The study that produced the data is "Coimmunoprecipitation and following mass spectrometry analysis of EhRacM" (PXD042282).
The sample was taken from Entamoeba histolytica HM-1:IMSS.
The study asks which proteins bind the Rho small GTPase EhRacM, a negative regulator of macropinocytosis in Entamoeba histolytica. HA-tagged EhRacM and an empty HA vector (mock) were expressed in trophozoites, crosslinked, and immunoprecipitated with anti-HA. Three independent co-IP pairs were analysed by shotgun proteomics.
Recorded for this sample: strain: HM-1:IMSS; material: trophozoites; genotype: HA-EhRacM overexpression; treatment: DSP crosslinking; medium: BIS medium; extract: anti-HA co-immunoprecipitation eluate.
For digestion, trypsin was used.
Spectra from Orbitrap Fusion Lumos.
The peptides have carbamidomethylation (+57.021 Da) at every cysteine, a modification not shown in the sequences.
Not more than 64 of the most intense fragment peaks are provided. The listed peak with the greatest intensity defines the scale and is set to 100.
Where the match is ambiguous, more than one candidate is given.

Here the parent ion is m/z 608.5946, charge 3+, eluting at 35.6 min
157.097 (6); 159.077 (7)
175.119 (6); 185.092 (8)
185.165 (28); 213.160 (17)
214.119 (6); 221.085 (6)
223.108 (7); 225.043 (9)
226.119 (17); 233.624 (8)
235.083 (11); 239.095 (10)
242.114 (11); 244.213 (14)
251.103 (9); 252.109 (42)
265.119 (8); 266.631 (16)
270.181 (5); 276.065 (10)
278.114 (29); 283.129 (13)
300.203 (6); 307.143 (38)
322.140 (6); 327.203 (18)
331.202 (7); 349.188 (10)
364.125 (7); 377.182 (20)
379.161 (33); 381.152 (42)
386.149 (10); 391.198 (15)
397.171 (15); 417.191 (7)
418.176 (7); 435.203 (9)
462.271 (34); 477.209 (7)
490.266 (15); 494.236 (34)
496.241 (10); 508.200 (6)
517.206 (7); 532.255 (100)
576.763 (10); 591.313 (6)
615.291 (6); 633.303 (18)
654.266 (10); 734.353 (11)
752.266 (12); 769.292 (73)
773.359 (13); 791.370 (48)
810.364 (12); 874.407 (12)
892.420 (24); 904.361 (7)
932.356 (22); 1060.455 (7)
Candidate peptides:
1. NHEICDYTGTTPQCK (near certain)
Modifications: only the fixed ones | Precursor error: +0.3 ppm | Share of listed intensity explained: 61% | Cleavages seen: 12 of 14 | Protein: Galactose/N-acetyl-D-galactosamine lectin heavy subunit 1 (hgl1, P32022) | Protein positions: 626-640 | Species: Entamoeba histolytica | Observed mass: 1822.762 Da | Order not fixed by the main ion series: N1-H2, C14-K15
Explained peaks:
| m/z | ion |
|---|---|
| 159.077 | internal TG |
| 226.119 | internal PQ |
| 235.083 | b2-NH3 |
| 252.109 | b2 |
| 265.119 | internal YT |
| 266.631 | y4 2+ |
| 276.065 | internal CD |
| 307.143 | y2 |
| 322.140 | internal YTG |
| 364.125 | b3-NH3 |
| 381.152 | b3 |
| 386.149 | internal PQC |
| 417.191 | y3-H2O |
| 418.176 | y3-NH3 |
| 435.203 | y3 |
| 477.209 | b4-NH3 |
| 494.236 | b4 |
| 508.200 | b8-H2O 2+ |
| 517.206 | b8 2+ |
| 532.255 | y4 |
| 615.291 | y5-H2O |
| 633.303 | y5 |
| 654.266 | b5 |
| 734.353 | y6 |
| 752.266 | b6-NH3 |
| 769.292 | b6 |
| 773.359 | y7-H2O |
| 791.370 | y7 |
| 874.407 | y8-H2O |
| 892.420 | y8 |
| 904.361 | a7 |
| 932.356 | b7 |